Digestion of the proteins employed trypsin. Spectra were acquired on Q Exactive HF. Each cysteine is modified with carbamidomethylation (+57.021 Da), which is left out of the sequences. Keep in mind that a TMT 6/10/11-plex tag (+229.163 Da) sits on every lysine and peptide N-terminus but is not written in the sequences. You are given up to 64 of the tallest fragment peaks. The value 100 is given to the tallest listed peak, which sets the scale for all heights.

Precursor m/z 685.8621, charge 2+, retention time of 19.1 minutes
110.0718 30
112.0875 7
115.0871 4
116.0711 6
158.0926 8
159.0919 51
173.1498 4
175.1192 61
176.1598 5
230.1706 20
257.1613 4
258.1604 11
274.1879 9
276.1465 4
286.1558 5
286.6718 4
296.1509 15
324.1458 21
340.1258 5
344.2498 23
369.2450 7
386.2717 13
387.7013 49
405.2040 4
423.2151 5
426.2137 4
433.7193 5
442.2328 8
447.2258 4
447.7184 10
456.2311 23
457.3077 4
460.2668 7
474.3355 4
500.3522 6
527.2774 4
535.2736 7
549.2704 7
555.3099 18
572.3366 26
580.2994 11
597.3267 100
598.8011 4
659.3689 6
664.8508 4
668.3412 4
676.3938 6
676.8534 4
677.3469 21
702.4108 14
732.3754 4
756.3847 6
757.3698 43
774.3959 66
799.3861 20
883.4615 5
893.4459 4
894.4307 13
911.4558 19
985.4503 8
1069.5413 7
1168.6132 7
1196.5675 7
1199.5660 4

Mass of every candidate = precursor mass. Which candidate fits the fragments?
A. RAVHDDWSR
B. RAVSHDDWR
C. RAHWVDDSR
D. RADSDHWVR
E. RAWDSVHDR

D, RADSDHWVR. Matched fragment ions of the b and y series: 5 for A, 5 for B, 5 for C, 16 for D and 5 for E.

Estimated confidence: 99%
Fragment annotation: 175.1192 (y1) | 274.1879 (y2) | 460.2668 (y3) | 597.3267 (y4) | 799.3861 (y6) | 985.4503 (y8) | 386.2717 (b1) | 457.3077 (b2) | 572.3366 (b3) | 659.3689 (b4) | 774.3959 (b5) | 387.7013 (b5^2) | 911.4558 (b6) | 456.2311 (b6^2) | 549.2704 (b7^2) | 598.8011 (b8^2) | 158.0926 (y1-NH3) | 257.1613 (y2-NH3) | 580.2994 (y4-NH3) | 555.3099 (b3-NH3) | 756.3847 (b5-H2O) | 757.3698 (b5-NH3) | 893.4459 (b6-H2O) | 894.4307 (b6-NH3) | 447.2258 (b6-H2O^2) | 447.7184 (b6-NH3^2) | 883.4615 (a6) | 676.8534 (p-H2O^2) | 677.3469 (p-NH3^2) | 258.1604 (internal WV-CO) | 286.1558 (internal WV) | 296.1509 (internal HW-CO) | 324.1458 (internal HW) | 340.1258 (internal SDH) | 423.2151 (internal HWV) | 110.0718 (H immonium) | 112.0875 (R-NH3 immonium) | 159.0919 (W immonium) | 230.1706 (whole tag)